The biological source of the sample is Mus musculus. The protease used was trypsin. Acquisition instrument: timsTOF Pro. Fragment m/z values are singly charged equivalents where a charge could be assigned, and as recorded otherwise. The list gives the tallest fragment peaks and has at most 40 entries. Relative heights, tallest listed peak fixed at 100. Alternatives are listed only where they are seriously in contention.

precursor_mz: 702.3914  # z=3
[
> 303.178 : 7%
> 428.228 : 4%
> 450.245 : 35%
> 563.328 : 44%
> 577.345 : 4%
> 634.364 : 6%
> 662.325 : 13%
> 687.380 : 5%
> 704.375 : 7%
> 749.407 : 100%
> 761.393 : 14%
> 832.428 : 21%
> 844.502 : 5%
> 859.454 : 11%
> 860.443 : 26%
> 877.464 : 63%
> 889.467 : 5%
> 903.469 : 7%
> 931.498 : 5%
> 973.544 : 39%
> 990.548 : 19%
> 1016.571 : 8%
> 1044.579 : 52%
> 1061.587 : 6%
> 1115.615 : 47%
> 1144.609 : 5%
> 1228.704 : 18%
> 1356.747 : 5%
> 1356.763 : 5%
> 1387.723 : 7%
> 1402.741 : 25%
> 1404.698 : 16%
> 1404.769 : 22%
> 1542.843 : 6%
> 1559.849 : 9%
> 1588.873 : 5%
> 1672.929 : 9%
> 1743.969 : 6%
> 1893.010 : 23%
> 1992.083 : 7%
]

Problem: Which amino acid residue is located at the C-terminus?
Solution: Arginine, symbol R.

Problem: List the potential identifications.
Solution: LVVGAHGPLEAALQWLFQR (99%)

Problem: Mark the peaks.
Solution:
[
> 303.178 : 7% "y2+"
> 428.228 : 4% "internal LQW"
> 450.245 : 35% "y3+"
> 563.328 : 44% "y4+"
> 577.345 : 4% "b6+"
> 634.364 : 6% "b7+"
> 662.325 : 13% "?"
> 687.380 : 5% "?"
> 704.375 : 7% "?"
> 749.407 : 100% "y5+"
> 761.393 : 14% "?"
> 832.428 : 21% "?"
> 844.502 : 5% "b9+"
> 859.454 : 11% "?"
> 860.443 : 26% "y6-NH3+"
> 877.464 : 63% "y6+"
> 889.467 : 5% "?"
> 903.469 : 7% "?"
> 931.498 : 5% "?"
> 973.544 : 39% "b10+"
> 990.548 : 19% "y7+"
> 1016.571 : 8% "?"
> 1044.579 : 52% "b11+"
> 1061.587 : 6% "y8+"
> 1115.615 : 47% "b12+"
> 1144.609 : 5% "?"
> 1228.704 : 18% "b13+"
> 1356.747 : 5% "y11-H2O+"
> 1356.763 : 5% "b14+"
> 1387.723 : 7% "?"
> 1402.741 : 25% "?"
> 1404.698 : 16% "?"
> 1404.769 : 22% "?"
> 1542.843 : 6% "b15+"
> 1559.849 : 9% "?"
> 1588.873 : 5% "?"
> 1672.929 : 9% "?"
> 1743.969 : 6% "?"
> 1893.010 : 23% "y17+"
> 1992.083 : 7% "y18+"
]

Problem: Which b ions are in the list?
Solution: b6, b7, b9, b10, b11, b12, b13, b14 and b15.

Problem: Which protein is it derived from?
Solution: Monofunctional C1-tetrahydrofolate synthase, mitochondrial (Mthfd1l, Q3V3R1), residues 223 to 241.